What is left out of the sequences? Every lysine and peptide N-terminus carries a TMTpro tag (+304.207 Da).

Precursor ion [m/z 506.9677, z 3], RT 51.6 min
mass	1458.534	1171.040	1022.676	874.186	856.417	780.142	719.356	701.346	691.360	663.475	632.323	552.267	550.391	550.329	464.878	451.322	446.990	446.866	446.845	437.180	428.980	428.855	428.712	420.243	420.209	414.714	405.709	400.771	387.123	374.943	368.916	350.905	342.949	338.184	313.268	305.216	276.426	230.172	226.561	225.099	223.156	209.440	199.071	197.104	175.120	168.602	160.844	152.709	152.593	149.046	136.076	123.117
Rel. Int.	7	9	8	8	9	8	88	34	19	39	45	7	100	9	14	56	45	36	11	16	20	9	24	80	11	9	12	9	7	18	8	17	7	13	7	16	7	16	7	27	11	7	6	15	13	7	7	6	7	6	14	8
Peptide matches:
1. DPDSHIVK [0.99]
Modified residues: only the fixed ones; Monoisotopic mass: 1517.8699 Da; Error: +7.5 ppm; Share of listed intensity explained: 60%; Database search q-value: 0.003; Organism: Mus musculus; Precursor neutral mass: 1517.881 Da
Peaks accounted for:
- internal SH-CO, 197.104
- internal SH, 225.099
- cleaved tag, 305.216
- internal SHI, 338.184
- y4(2+), 400.771
- b1, 420.243
- b5(2+), 428.712
- internal PDSH, 437.180
- y1, 451.322
- y7(2+), 550.329
- y2, 550.391
- b3, 632.323
- y3, 663.475
- a4, 691.360
- b4-H2O, 701.346
- b4, 719.356
- b5, 856.417

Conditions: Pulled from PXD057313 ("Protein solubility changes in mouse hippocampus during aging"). The analysed material came from Mus musculus. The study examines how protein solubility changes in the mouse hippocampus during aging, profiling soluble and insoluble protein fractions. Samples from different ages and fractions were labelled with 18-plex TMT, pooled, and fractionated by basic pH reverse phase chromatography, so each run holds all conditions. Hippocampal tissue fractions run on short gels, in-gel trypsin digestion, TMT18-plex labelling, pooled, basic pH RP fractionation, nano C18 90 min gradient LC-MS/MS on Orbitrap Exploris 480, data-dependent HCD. Experimental condition: run type: fraction series; material: hippocampus; fraction: 34. Protease used: trypsin. Fragmentation was carried out by HCD, with Orbitrap Exploris 480 as the instrument.